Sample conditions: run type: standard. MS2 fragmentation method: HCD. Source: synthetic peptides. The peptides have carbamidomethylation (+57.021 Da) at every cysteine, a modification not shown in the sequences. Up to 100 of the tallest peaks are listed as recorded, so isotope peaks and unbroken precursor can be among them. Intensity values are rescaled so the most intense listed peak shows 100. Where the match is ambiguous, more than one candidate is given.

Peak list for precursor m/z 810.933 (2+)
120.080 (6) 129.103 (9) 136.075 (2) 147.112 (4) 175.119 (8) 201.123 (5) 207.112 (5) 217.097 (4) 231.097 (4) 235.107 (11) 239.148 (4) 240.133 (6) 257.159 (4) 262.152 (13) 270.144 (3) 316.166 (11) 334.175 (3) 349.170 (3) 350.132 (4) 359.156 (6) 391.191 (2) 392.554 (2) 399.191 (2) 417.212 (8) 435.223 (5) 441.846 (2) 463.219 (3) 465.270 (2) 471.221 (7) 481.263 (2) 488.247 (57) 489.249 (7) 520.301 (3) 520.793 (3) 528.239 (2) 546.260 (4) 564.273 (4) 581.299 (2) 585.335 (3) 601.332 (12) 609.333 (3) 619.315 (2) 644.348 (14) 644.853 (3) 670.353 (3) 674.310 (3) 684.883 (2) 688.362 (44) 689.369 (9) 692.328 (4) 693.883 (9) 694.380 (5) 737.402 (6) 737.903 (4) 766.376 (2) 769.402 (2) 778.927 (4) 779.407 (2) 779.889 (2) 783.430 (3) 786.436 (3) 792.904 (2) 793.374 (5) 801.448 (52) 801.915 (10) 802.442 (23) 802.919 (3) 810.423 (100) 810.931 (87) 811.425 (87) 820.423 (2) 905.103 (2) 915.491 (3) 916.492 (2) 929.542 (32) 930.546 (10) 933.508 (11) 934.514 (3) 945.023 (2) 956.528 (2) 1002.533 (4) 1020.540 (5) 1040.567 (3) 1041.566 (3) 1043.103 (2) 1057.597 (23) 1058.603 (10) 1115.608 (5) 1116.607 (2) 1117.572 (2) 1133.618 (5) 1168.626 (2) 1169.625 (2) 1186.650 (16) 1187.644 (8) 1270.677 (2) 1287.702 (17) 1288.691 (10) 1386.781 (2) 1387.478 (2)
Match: FSVTEQKLSIPESR [0.99]
Modified residues: none
Elemental formula: C71H117N19O24
Monoisotopic mass: 1619.8519 Da
Matched intensity: 75%
Backbone bonds with an ion: 13 of 13
Identified fragments: imm F 120.080, y1 175.119, int VT 201.123, a2 207.112, b2-H2O 217.097, int TE 231.097, b2 235.107, y2 262.152, b3-H2O 316.166, b3 334.175, int TEQ 359.156, y3 391.191, b4-H2O 417.212, b4 435.223, y8^2+ 465.270, y4-NH3 471.221, y4 488.247, y4 M+1 489.249, y9-H2O^2+ 520.301, y9-NH3^2+ 520.793, b5-H2O 546.260, b5 564.273, y5 601.332, y11^2+ 644.348, y11^2+ M+1 644.853, y6-H2O 670.353, b6-H2O 674.310, y12-H2O^2+ 684.883, y6 688.362, y6 M+1 689.369, b6 692.328, y12^2+ 693.883, y12^2+ M+1 694.380, y13^2+ 737.402, y13^2+ M+1 737.903, y7-H2O 783.430, y7 801.448, parent-H2O^2+ 801.915, parent^2+ 810.931, parent^2+ M+1 811.425, b7 820.423, b8-H2O 915.491, b8-H2O M+1 916.492, y8 929.542, y8 M+1 930.546, b8 933.508, b8 M+1 934.514, b9-H2O 1002.533, b9 1020.540, y9-NH3 1040.567, y9-NH3 M+1 1041.566, y9 1057.597, y9 M+1 1058.603, b10-H2O 1115.608, b10-H2O M+1 1116.607, b10 1133.618, y10-H2O 1168.626, y10-NH3 1169.625, y10 1186.650, y10 M+1 1187.644, y11-NH3 1270.677, y11 1287.702, y12 1386.781